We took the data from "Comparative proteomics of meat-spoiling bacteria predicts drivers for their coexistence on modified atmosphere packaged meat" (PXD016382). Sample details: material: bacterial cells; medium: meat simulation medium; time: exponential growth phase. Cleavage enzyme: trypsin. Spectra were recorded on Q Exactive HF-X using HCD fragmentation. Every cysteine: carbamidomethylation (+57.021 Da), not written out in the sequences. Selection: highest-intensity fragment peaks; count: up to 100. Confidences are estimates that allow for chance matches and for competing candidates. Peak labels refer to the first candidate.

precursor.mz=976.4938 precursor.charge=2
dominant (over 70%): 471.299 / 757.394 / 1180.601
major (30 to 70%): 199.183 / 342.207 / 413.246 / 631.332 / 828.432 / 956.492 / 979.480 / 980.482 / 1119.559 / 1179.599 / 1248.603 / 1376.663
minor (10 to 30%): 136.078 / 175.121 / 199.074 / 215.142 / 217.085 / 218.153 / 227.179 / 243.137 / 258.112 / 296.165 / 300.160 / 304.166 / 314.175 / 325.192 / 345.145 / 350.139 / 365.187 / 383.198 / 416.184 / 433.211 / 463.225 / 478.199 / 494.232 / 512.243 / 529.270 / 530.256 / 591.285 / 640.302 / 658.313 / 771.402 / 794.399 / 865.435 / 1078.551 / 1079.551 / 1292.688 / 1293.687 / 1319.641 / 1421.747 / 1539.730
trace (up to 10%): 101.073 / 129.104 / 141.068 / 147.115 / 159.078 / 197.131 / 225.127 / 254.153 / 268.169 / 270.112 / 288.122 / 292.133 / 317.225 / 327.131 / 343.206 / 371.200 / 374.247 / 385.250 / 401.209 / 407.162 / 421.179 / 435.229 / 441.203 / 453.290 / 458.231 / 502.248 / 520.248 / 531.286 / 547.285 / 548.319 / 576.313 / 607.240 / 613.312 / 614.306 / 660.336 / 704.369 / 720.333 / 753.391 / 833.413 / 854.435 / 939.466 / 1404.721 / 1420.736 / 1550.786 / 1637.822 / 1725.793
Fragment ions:
* 101.073 = imm Q
* 136.078 = imm Y
* 175.121 = y1
* 199.183 = a2
* 227.179 = b2
* 258.112 = internal GAE
* 292.133 = internal AYG
* 300.160 = internal IDA
* 304.166 = y2
* 325.192 = internal PNI
* 342.207 = b3
* 350.139 = internal DAY
* 385.250 = a4
* 407.162 = internal DAYG
* 413.246 = b4
* 416.184 = y3-NH3
* 421.179 = internal EYQ
* 433.211 = y3
* 463.225 = internal IDAY
* 529.270 = y4-NH3
* 548.319 = a5
* 576.313 = b5
* 660.336 = y5
* 704.369 = b7
* 757.394 = y6
* 828.432 = y7
* 833.413 = b8
* 939.466 = y8-NH3
* 956.492 = y8
* 1119.559 = y9
* 1248.603 = y10
* 1319.641 = y11
* 1376.663 = y12
* 1539.730 = y13
* 1725.793 = y15
Rank 1: IIDAYGAEYQAPNIEER (confidence 0.90)
Modifications: none | Formula: C86H130N22O30 | Monoisotopic mass: 1950.9323 Da | Precursor mass error: +20.9 ppm | Cleavages seen: 14 of 16 | Neutral mass: 1950.973 Da